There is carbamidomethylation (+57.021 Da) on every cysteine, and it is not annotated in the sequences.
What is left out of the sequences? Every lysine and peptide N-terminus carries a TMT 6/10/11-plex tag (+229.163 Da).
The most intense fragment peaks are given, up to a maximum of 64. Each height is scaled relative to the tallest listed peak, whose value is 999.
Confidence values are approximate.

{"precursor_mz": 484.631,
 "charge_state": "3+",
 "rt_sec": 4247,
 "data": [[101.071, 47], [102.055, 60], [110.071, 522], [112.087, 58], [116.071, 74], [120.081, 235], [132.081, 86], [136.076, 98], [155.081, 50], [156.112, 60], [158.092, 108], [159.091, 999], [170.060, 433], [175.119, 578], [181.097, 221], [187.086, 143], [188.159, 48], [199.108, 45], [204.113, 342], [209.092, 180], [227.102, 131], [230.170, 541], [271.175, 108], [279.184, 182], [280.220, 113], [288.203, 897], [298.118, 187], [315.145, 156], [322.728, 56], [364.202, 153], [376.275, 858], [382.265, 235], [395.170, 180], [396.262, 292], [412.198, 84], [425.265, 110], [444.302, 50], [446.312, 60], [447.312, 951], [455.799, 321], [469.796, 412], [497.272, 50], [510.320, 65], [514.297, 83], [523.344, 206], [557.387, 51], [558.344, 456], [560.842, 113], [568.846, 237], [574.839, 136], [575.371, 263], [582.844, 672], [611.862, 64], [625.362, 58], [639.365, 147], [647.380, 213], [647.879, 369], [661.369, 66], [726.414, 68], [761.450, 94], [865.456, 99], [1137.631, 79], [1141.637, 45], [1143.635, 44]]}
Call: KGFFPEIR, near certain, 99%
Modifications: only the fixed ones
Theoretical neutral mass: 1450.8702 Da
Explained intensity: 31%
Bond coverage: 6 of 7
From protein: Complement factor H (CFH, Q28085)
Position in protein: 296-303
Taxon: Bos taurus
Order not fixed by the main ion series: P5-E6
Peaks accounted for: 175.119 y1, 288.203 y2, 514.297 y4, 661.369 y5, 865.456 y7, 322.728 b2 2+, 396.262 b3 2+, 469.796 b4 2+, 582.844 b6 2+, 158.092 y1-NH3, 271.175 y2-NH3, 497.272 y4-NH3, 102.055 immonium E, 112.087 immonium R-NH3, 120.081 immonium F, 230.170 tag ion

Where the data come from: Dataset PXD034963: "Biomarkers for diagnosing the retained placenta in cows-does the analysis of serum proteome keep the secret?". Biological source: Bos taurus. Cleavage enzyme: trypsin. Acquired on Q Exactive.